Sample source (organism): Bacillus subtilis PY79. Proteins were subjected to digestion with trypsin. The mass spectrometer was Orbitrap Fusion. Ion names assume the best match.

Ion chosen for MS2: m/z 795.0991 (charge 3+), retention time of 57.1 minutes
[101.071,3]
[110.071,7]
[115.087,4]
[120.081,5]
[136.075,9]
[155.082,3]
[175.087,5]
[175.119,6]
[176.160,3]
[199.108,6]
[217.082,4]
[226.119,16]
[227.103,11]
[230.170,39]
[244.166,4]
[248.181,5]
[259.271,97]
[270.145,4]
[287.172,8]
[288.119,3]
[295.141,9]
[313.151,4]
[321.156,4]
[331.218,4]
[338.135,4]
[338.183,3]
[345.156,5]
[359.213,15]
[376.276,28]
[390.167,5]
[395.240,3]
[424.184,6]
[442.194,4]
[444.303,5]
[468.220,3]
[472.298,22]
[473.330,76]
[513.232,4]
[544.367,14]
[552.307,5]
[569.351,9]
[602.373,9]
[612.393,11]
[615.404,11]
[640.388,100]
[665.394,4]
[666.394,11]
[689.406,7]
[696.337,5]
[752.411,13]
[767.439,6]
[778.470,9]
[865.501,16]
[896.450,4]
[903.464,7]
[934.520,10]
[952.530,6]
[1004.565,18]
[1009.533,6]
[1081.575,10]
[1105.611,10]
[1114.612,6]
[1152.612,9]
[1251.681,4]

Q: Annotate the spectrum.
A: 376.276 [y1 +K(+229.16)] | 473.330 [y2 +P] | 544.367 [y3 +A] | 615.404 [y4 +A] | 778.470 [y5 +Y] | 1004.565 [y7 +PE] | 359.213 [b1 +(+229.16)-E] | 472.298 [b2 +L] | 569.351 [b3 +P] | 640.388 [b4 +A] | 865.501 [b6 +PQ] | 952.530 [b7 +S] | 1081.575 [b8 +E] | 1152.612 [b9 +A] | 1251.681 [b10 +V] | 1114.612 [y8-H2O] | 934.520 [b7-H2O] | 331.218 [a1] | 444.303 [a2] | 612.393 [a4] | 199.108 [internal-PE-CO] | 217.082 [internal-SE] | 226.119 [internal-PQ] | 227.103 [internal-PE] | 288.119 [internal-SEA] | 295.141 [internal-PQS-H2O] | 313.151 [internal-PQS] | 390.167 [internal-PEY] | 442.194 [internal-PQSE] | 513.232 [internal-PQSEA] | 101.071 [Imm-Q] | 136.075 [Imm-Y] | 230.170 [cleaved tag]

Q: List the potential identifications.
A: (+229.16)-ELPAPQSEAVQPEYAAPK(+229.16)
Estimated confidence: secure, 99%